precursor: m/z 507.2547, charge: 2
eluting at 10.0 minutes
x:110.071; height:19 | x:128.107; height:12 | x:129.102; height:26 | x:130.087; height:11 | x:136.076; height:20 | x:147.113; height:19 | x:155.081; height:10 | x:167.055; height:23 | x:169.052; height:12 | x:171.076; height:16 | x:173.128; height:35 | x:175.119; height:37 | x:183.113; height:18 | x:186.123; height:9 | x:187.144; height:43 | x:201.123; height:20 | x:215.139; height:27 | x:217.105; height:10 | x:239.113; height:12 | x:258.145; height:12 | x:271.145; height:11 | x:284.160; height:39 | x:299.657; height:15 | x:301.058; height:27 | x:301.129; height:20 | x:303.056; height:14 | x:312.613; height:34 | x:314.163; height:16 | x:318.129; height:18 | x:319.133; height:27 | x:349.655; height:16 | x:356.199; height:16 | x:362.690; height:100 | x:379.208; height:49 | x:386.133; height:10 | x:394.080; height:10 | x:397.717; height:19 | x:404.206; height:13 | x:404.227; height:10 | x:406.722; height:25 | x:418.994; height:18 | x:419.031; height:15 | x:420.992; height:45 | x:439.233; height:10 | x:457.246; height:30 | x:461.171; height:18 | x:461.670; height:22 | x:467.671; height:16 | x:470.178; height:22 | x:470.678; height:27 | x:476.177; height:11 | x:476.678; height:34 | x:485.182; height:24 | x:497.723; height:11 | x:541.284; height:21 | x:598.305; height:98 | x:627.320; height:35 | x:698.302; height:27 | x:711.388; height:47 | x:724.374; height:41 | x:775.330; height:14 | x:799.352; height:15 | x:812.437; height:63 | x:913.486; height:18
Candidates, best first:
  TSTPPNGPSR (fairly high, 90%)
Backbone bonds with an ion: 3 of 9 | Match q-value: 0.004 | Protein's organism: Phaffia rhodozyma | Residues the ladder does not order: T1-T3, P5-S9
Ion assignments: 175.12 y1; 627.32 y6; 314.16 y6²⁺; 724.37 y7; 362.69 y7²⁺; 404.21 y8-H2O²⁺; 171.08 b2-H2O
Probable co-eluting peptide: VTTLGHTQR (2+), giving 201.12 b2; 404.23 y3; 541.28 y4; 598.31 y5; 711.39 y6; 812.44 y7; 913.49 y8

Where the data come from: The biological material was derived from Phaffia rhodozyma. Sample details: strain: CBS 6938; genotype: wild type; material: cells; time: 12 h culture; extract: K-ε-GG ubiquitin remnant peptide enrichment. Digestion: trypsin. The mass spectrometer used was Q Exactive HF-X, with HCD as the fragmentation method.